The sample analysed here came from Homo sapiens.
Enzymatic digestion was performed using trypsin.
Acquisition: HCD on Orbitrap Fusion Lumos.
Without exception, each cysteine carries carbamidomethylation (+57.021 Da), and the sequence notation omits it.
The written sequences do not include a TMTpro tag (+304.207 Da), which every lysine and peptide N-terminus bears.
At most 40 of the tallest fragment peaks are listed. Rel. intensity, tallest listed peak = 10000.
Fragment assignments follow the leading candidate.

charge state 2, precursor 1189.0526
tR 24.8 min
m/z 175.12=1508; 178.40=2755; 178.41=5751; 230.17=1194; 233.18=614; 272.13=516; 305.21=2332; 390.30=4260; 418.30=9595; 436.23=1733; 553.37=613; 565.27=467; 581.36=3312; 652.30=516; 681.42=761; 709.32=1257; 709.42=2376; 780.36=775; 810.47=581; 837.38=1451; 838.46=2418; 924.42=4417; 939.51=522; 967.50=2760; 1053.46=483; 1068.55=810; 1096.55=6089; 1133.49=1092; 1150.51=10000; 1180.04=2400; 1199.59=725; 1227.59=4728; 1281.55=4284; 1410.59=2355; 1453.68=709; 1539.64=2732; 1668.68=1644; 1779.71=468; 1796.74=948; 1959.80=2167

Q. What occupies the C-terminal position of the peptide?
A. R = arginine.

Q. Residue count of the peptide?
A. 18 amino acid residues.

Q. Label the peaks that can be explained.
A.
175.12 y1+
272.13 y2-NH3+
305.21 cleaved tag
390.30 a1+
418.30 b1+
436.23 y3+
553.37 a2+
565.27 y4+
581.36 b2+
652.30 y5+
681.42 a3+
709.32 y6+
709.42 b3+
780.36 y7+
810.47 a4+
837.38 y8+
838.46 b4+
924.42 y9+
939.51 a5+
967.50 b5+
1053.46 y10+
1068.55 a6+
1096.55 b6+
1133.49 y11-NH3+
1150.51 y11+
1180.04 parent-H2O++
1199.59 a7+
1227.59 b7+
1281.55 y12+
1410.59 y13+
1453.68 b9+
1539.64 y14+
1668.68 y15+
1779.71 y16-NH3+
1796.74 y16+
1959.80 y17+

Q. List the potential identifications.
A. IYQEEEMPESGAGSEFNR (99%)

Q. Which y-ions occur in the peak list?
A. y1, y3, y4, y5, y6, y7, y8, y9, y10, y11, y12, y13, y14, y15, y16 and y17.

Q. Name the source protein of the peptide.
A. General transcription factor IIF subunit 1 (GTF2F1, P35269), residues 56 to 73.

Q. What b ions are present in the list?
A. b1, b2, b3, b4, b5, b6, b7 and b9.